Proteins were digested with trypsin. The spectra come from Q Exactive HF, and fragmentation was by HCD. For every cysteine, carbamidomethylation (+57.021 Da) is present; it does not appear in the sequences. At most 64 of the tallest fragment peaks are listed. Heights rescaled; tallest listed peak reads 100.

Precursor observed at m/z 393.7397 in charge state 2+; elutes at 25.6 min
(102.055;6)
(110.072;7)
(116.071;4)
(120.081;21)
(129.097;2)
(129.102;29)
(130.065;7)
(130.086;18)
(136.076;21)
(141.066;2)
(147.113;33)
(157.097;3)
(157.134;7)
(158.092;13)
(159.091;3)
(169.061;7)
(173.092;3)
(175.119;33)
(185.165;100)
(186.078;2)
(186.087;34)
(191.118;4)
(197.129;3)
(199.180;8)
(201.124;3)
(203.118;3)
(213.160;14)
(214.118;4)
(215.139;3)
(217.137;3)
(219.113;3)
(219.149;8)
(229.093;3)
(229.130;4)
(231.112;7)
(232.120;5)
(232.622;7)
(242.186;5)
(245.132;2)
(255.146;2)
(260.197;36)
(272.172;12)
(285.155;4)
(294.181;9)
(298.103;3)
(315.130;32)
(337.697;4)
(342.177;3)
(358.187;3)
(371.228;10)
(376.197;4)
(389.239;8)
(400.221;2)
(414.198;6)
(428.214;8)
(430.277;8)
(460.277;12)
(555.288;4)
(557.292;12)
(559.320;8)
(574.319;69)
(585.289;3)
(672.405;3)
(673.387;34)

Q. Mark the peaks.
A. y1 at 147.11, y2 at 260.20, y3 at 389.24, y4 at 460.28, y5 at 574.32, y6 at 673.39, b2 at 213.16, y1-H2O at 129.10, y1-NH3 at 130.09, y2-H2O at 242.19, y3-H2O at 371.23, y5-NH3 at 557.29, a2 at 185.17, int NA-CO at 158.09, int NA at 186.09, int VN at 214.12, int VNA at 285.16, int NAE at 315.13, int VNAE at 414.20, int NAEL at 428.21, immonium E at 102.06

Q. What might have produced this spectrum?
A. {"LVNAELK": "very strong, 99%"}